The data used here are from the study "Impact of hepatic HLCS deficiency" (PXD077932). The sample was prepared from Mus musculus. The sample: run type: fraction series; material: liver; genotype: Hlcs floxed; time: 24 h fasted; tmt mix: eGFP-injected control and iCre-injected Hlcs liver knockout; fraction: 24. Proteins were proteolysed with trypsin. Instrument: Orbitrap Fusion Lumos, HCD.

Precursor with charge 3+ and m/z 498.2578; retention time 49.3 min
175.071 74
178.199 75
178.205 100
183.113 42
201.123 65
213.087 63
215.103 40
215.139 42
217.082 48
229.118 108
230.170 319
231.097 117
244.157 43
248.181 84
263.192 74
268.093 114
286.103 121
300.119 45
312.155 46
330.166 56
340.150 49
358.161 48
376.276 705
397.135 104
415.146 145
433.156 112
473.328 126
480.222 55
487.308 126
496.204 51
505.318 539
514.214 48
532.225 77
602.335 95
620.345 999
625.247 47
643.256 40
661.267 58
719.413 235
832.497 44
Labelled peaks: 175.071 is a2; 201.123 is internal-EV-28; 213.087 is internal-TE-18; 215.103 is internal-VD; 229.118 is internal-EV; 230.170 is cleaved tag; 231.097 is internal-TE; 244.157 is y2-18^2; 286.103 is b3-18; 312.155 is internal-TEV-18; 330.166 is internal-TEV; 340.150 is internal-EVE-18; 358.161 is internal-EVE; 376.276 is y1; 415.146 is b4-18; 433.156 is b4; 487.308 is y2-18; 505.318 is y2; 514.214 is b5-18; 532.225 is b5; 602.335 is y3-18; 620.345 is y3; 643.256 is b6-18; 661.267 is b6; 719.413 is y4; 832.497 is y5
What it could be:
  DSTEVEIVDEK[TMT6plex] (firm)
Modifications: a TMT 6/10/11-plex tag on K11
Formula: C60[13C]4H106N13[15N]O26
Theoretical neutral mass: 1491.7507 Da
Precursor mass error: +0.6 ppm
Cleavages seen: 7 of 10
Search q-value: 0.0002
Protein match: La ribonucleoprotein 1B (Larp1b, F6U5V1)
Taxon: Mus musculus